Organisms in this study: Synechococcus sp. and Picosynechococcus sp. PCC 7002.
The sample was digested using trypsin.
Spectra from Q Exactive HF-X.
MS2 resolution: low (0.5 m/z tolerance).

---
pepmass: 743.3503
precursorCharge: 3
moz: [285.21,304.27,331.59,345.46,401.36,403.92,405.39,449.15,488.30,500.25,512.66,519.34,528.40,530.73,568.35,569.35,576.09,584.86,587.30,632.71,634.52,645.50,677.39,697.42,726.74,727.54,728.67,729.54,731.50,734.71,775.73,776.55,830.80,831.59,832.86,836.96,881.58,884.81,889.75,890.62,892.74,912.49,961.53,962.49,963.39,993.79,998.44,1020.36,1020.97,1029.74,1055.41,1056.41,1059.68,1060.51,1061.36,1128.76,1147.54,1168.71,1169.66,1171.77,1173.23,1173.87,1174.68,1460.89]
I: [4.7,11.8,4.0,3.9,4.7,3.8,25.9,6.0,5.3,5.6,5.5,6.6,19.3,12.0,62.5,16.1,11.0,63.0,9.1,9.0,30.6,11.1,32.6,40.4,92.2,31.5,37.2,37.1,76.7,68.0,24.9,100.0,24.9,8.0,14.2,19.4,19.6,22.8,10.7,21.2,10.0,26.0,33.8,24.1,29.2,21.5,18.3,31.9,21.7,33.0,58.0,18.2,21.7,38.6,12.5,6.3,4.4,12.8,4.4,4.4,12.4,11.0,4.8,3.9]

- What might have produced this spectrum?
  GIDYDLVNAVLGDDAEYTER, confident

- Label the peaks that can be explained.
  y2 304.27 | y3 405.39 | b4 449.15 | y9^2 528.40 | b10^2 530.73 | y4 568.35 | y4 13C 569.35 | y10^2 584.86 | b11^2 587.30 | y11^2 634.52 | b6 677.39 | y5 697.42 | y13^2 726.74 | y14^2 or b7 776.55 | b16^2 830.80 | y15^2 832.86 | y16-H2O^2 881.58 | y16^2 or b8 890.62 | b17^2 912.49 | b9 961.53 | b9 13C 962.49 | y8 998.44 | y18^2 1029.74 | y9 1055.41 | y9 13C 1056.41 | b10 1060.51 | b10 13C 1061.36 | y10 1168.71 | y10 13C 1169.66 | b11 1173.87 | b11 13C 1174.68 | b14 1460.89